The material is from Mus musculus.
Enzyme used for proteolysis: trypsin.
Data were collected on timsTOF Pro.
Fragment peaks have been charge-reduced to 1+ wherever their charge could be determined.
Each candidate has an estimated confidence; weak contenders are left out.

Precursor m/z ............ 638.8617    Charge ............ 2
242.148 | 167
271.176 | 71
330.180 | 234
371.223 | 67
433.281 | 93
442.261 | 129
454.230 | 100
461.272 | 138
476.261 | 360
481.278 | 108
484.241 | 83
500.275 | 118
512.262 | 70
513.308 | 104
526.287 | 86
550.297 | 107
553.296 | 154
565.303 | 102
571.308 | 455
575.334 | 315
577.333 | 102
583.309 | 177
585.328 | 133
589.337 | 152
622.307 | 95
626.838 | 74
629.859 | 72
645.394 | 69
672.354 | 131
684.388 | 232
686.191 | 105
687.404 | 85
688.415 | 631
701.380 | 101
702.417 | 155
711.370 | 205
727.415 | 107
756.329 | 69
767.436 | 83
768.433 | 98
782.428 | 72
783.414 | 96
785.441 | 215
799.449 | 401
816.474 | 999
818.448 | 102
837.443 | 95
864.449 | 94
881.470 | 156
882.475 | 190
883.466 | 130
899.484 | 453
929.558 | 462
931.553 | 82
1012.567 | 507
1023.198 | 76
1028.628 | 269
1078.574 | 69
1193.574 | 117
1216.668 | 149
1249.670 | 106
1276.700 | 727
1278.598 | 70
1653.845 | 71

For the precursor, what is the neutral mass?
(m/z − 1.00728) × 2 = 1275.709 Da.

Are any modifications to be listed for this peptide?
None.

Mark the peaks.
500.275	b5
571.308	b6 +A
684.388	b7 +L
785.441	b8 +T
899.484	b9 +N
1012.567	b10 +L
553.296	b6-H2O
767.436	b8-H2O
881.470	b9-H2O
629.859	prec-H2O 2+

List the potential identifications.
LAVSEALTNLVF - very high

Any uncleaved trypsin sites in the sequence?
None.

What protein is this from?
Phosphoribosylformylglycinamidine synthase (Pfas, Q5SUR0), residues 741 to 752.

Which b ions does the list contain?
b5, b6, b7, b8, b9 and b10.